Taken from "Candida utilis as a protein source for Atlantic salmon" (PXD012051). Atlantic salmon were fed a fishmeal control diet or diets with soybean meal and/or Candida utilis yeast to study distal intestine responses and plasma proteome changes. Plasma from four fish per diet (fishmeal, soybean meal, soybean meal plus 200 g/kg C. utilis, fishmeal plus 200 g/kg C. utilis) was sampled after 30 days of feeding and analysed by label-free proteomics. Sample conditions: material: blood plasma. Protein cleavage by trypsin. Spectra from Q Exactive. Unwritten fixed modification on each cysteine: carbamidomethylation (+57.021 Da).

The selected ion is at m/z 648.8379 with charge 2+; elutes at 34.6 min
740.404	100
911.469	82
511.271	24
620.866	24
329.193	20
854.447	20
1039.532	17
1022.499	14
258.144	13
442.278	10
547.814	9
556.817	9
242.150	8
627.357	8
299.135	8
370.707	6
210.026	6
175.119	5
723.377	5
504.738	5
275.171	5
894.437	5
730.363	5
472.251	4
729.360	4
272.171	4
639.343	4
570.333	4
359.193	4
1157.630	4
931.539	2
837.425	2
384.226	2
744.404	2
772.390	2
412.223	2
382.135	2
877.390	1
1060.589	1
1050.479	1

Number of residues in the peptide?
Length: 13 residues.

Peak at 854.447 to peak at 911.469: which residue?
The observed gap, 57.022, agrees with the residue mass of glycine (G), 57.021.

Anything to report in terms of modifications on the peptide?
Yes, modified as follows: oxidation on P7.

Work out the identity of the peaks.
175.119: y1
242.150: internal-LQ
258.144: b3
272.171: y2
299.135: internal-P[+15.9949]GQ
329.193: y3
370.707: y7++
442.278: y4
570.333: y5
627.357: y6
723.377: y7-NH3
740.404: y7
837.425: y8-NH3
854.447: y8
894.437: y9-NH3
911.469: y9
1022.499: y10-NH3
1039.532: y10

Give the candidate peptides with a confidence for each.
SGLQGNP[+15.9949]GQLGPR 0.90

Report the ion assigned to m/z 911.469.
m/z 911.469 = y9; the last 9 residues (GNPGQLGPR), charge 1+.